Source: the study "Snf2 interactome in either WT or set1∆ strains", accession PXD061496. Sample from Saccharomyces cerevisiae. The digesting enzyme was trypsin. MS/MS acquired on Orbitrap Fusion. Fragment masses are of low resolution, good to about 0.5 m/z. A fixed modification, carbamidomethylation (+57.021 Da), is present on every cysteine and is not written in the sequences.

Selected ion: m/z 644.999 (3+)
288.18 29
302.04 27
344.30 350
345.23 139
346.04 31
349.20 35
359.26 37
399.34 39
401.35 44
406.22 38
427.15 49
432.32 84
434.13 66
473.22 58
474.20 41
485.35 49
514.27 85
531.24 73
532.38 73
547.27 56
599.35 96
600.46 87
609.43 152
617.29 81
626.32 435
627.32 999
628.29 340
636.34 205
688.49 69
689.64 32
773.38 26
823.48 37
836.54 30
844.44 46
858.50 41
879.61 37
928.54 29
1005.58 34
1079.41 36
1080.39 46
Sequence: AANDLACLVFGISQNAIR - 0.90
PTMs: only the fixed ones
Calculated mass: 1931.9887 Da
Share of listed intensity explained: 14%
Backbone bonds with an ion: 9 of 17
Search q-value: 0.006
Protein match: Serine/threonine-protein kinase PSK1 (PSK1, P31374)
Location: 476-493
Species: Saccharomyces cerevisiae
Peak identities: 288.18 y2; 359.26 y3; 473.22 y4; 688.49 y6; 401.35 y7^2; 858.50 y8; 1005.58 y9; 609.43 y11^2; 485.35 b5; 928.54 b9; 823.48 b16^2